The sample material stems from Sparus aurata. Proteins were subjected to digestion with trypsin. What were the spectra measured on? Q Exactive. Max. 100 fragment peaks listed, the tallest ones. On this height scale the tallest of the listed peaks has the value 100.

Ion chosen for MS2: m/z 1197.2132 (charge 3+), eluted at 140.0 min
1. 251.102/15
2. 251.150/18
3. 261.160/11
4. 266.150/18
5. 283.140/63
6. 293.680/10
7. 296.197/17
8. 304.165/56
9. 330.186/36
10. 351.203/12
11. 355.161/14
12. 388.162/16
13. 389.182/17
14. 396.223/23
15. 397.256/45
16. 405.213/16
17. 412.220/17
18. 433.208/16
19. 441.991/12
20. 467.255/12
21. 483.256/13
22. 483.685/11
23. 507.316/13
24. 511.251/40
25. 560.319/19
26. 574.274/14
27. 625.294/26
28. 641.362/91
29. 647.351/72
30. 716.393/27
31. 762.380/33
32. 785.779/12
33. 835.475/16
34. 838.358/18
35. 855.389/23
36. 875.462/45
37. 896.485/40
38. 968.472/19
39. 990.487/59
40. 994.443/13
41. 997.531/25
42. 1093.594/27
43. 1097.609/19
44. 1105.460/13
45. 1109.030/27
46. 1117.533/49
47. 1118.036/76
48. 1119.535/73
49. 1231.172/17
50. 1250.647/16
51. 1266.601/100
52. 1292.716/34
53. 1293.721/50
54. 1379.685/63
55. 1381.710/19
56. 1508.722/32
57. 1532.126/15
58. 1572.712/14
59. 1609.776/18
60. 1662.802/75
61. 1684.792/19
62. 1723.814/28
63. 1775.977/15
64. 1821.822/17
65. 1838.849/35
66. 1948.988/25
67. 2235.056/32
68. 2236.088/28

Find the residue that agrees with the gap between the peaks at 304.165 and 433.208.
gap=129.043; residue=glutamate (E); residue mass=129.043

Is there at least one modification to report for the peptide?
No reportable modification.

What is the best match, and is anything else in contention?
GFVETGDQNSSSFPGQIDNTELFEDLDSYHLK [almost certain]

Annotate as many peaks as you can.
y3 (397.256) | y4 (560.319) | y5 (647.351) | y6 (762.380) | y7 (875.462) | y8 (990.487) | y9 (1119.535) | y10 (1266.601) | y11 (1379.685) | y12 (1508.722) | y13 (1609.776) | y14 (1723.814) | y15 (1838.849) | y19(2+) (1117.533) | b3 (304.165) | b4 (433.208) | y10-NH3(2+) (625.294) | y15-NH3 (1821.822) | y19-NH3(2+) (1109.030) | a4 (405.213) | int(SY) (251.102) | int(HL) (251.150) | int(LF) (261.160) | int(PGQ) (283.140) | int(SYH) (388.162) | int(SFPG) (389.182) | int(PGQI) (396.223) | int(PGQID) (511.251) | y19(2+) M+1 (1118.036)

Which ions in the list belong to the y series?
y3, y4, y5, y6, y7, y8, y9, y10, y11, y12, y13, y14, y15 and y19.